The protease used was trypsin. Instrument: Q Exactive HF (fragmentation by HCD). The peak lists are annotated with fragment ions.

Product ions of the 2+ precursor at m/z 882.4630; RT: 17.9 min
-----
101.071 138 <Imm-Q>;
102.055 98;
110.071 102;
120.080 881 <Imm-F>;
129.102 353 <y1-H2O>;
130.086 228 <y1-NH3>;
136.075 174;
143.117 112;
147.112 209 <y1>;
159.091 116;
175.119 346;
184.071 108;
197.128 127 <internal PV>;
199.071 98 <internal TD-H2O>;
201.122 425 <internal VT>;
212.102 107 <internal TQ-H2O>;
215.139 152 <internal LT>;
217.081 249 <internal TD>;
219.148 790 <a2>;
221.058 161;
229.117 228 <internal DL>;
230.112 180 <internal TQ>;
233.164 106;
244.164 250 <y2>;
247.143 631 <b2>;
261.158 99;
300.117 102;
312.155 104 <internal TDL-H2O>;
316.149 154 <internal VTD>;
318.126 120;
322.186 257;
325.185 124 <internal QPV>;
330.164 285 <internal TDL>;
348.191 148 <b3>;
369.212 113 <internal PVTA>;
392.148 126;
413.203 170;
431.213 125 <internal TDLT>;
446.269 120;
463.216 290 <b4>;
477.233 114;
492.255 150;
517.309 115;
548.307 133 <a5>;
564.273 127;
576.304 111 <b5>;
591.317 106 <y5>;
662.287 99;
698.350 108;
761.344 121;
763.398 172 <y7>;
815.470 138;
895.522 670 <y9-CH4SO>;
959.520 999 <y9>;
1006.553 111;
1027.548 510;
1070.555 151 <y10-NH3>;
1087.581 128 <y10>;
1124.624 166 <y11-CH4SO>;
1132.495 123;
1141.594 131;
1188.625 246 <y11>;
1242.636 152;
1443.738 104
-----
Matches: {"FVTDLTQPVTAVM[+15.9949]TPK": "99%"}
Monoisotopic mass: 1762.9175 Da
Precursor mass error: -3.4 ppm
Share of listed intensity explained: 68%
Backbone bonds with an ion: 10 of 15
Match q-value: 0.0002
Stretches of unproven order: F1-V2, P8-V9, T10-A11, V12-T14